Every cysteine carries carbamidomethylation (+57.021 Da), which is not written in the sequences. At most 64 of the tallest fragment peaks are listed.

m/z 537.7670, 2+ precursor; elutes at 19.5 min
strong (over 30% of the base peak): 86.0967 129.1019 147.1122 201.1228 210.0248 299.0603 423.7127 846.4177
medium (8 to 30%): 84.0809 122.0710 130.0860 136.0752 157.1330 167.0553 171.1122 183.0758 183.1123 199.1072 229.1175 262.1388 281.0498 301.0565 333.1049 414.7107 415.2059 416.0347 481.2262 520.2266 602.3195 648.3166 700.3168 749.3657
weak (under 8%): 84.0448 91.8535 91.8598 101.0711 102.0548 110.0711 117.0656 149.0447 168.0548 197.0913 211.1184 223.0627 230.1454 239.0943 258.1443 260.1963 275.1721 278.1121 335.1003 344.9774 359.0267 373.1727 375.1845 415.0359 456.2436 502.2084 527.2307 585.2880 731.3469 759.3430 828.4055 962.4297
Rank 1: LDPTKEEDK
How sure: very strong
Calculated monoisotopic mass: 1073.5241 Da
Precursor error: -4.3 ppm
Backbone bonds with an ion: 7 of 8
Source protein: Elongation factor 1-gamma 2 (TEF4, P36008)
Taxon: Saccharomyces cerevisiae
Precursor neutral mass: 1073.519 Da
Order not shown by the fragments: none
Interpreted peaks:
147.1122  y1
262.1388  y2
520.2266  y4
648.3166  y5
749.3657  y6
375.1845  y6++
846.4177  y7
423.7127  y7++
481.2262  y8++
229.1175  b2
129.1019  y1-H2O
130.0860  y1-NH3
373.1727  y3-H2O
502.2084  y4-H2O
828.4055  y7-H2O
414.7107  y7-H2O++
201.1228  a2
171.1122  internal PT-CO
199.1072  internal PT
258.1443  internal KE
456.2436  internal PTKE
585.2880  internal PTKEE
700.3168  internal PTKEED
84.0448  imm E-H2O
84.0809  imm K-NH3
86.0967  imm L/I
102.0548  imm E

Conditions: The sample was taken from Saccharomyces cerevisiae. Benchmark study testing how statistical analysis affects the detection of differentially abundant proteins in label-free LC-MS/MS. Four samples with a constant yeast tryptic digest background were spiked with six proteins at different known amounts, and each sample was analysed in three acquisitions. This project holds the OpenMS analysis exported to mzTab. Sample conditions: strain: S288c (ATCC 204508); material: tryptic digest of whole cells with spiked-in protein digests; spike-in mixture: sample 1. Digestion of the proteins employed trypsin. The peptide ions were fragmented by HCD; the mass spectrometer was Q Exactive.